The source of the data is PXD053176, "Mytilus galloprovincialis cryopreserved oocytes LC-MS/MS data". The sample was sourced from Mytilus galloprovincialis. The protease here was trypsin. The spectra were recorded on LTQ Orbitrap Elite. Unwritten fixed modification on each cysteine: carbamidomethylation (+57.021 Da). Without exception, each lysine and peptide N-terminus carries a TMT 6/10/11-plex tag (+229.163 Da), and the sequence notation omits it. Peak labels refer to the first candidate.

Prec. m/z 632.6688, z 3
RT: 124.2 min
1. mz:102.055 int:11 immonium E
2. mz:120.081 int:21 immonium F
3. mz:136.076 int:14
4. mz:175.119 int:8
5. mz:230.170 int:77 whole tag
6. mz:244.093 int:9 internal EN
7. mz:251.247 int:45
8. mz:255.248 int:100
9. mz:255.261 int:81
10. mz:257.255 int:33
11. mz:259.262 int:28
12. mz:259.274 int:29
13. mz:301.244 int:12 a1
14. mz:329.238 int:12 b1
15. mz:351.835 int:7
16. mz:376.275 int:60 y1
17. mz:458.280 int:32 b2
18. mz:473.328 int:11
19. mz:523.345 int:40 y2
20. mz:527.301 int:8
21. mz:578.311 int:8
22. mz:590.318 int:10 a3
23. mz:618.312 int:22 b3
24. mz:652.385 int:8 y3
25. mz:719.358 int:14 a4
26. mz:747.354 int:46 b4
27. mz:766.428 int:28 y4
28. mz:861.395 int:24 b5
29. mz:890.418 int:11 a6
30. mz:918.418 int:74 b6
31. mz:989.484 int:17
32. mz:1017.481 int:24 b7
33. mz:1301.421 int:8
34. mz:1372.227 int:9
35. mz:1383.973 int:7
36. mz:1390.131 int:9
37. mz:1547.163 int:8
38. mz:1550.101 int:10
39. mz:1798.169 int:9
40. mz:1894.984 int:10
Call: VECENGVLNEFK
Confidence in the match: high
Modified residues: only the fixed ones | Elemental formula: C77[13C]8H136N18[15N]2O26S | Explained intensity: 54% | Backbone bonds with an ion: 11 of 11 | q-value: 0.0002 | From protein: Uncharacterized protein (MGAL_10B069471, A0A8B6C1E0) | Residues: 109-120 | Order taken from the database: none